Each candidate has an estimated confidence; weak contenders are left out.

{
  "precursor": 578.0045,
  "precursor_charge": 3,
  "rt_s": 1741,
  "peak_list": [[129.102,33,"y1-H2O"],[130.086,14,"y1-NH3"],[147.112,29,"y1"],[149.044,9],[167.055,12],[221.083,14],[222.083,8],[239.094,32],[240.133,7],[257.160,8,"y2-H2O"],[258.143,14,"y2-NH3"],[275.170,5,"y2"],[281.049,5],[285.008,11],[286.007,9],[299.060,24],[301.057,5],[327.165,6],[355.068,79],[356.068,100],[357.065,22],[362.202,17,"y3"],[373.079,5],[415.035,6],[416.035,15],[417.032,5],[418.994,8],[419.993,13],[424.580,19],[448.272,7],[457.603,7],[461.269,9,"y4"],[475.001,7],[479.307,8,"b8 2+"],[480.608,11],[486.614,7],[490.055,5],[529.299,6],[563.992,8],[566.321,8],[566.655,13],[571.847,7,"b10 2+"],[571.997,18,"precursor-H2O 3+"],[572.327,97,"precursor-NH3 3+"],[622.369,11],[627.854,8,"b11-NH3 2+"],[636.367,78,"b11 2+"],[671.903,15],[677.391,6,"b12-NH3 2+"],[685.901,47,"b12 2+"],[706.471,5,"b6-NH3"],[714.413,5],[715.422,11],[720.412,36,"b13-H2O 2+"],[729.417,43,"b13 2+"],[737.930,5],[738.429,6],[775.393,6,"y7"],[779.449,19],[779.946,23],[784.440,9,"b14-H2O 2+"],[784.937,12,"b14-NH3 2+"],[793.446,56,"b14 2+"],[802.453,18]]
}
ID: LRARLLPHANEVSQK
P(correct): 90%
Modifications: none
Formula: C75H130N26O21
Theoretical neutral mass: 1730.9904 Da
Matched intensity: 48%
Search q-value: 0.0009
Protein match: Apolipoprotein A-IV (APOA4, P06727)
Location: 109-123
Species: Homo sapiens

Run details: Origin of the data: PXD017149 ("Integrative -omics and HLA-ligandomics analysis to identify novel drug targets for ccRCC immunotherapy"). Species of origin: Homo sapiens. HLA class I (W6/32) and class II (Tü39, L243) peptide complexes immunoaffinity purified from tissue; peptides analysed by reversed-phase nanoLC-MS/MS on LTQ Orbitrap, five technical replicates per sample; Proteome Discoverer search, unspecific cleavage, 5% FDR. Experimental condition: material: tumor tissue; clinical group: clear cell renal cell carcinoma; extract: HLA class II peptides (Tü39 and L243 immunoprecipitation). Prep note: protease digestion skipped. Peptides were fragmented with HCD and the spectra were recorded on LTQ Orbitrap.